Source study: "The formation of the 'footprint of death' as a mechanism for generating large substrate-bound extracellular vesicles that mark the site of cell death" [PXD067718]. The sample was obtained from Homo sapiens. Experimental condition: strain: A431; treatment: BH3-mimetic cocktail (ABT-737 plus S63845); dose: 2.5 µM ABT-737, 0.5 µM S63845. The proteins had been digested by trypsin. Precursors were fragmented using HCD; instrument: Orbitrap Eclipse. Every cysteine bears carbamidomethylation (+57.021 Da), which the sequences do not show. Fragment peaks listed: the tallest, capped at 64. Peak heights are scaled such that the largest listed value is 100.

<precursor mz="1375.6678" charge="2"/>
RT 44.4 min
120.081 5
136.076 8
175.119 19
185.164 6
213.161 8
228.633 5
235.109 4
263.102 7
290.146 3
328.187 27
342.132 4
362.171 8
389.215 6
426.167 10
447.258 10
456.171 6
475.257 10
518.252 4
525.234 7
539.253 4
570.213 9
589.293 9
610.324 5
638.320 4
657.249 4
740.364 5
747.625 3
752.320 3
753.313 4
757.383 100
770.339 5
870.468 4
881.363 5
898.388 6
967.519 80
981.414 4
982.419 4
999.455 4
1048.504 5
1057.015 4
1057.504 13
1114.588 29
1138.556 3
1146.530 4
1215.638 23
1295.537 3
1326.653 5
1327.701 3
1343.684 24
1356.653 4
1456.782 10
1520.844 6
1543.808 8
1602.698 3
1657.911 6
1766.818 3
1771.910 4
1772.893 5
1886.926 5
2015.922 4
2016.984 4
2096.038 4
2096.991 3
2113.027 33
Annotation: 120.081 -> imm(F), 136.076 -> imm(Y), 175.119 -> y1, 185.164 -> a2, 213.161 -> b2, 235.109 -> internal DF-CO, 263.102 -> internal DF, 290.146 -> y2, 328.187 -> b3, 342.132 -> internal PED, 362.171 -> internal VDF, 389.215 -> y3, 426.167 -> internal DFY, 447.258 -> a4, 456.171 -> internal PEDN, 475.257 -> b4, 518.252 -> y4, 525.234 -> internal VDFY, 570.213 -> internal PEDNN, 589.293 -> y5, 610.324 -> a5, 638.320 -> b5, 657.249 -> internal PEDNNS, 740.364 -> y7-NH3, 757.383 -> y7, 870.468 -> y8, 967.519 -> y9, 1048.504 -> y19-NH3(2+), 1057.015 -> y19(2+), 1114.588 -> y10, 1138.556 -> y20(2+), 1215.638 -> y11, 1343.684 -> y12, 1456.782 -> y13, 1543.808 -> y14, 1771.910 -> y16, 1886.926 -> y17, 2113.027 -> y19
Assignment: IVDFYPEDNNSLQTFPIPAAEVDR (firm, 99%)
Modified residues: none
Molecular formula: C124H184N30O41
Precursor error: -0.9 ppm
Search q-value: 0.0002
From protein: Nuclear receptor 2C2-associated protein (NR2C2AP, Q86WQ0)
Position in protein: 89-112
Order not fixed by the main ion series: I1-V2, P6-E7, P18-A19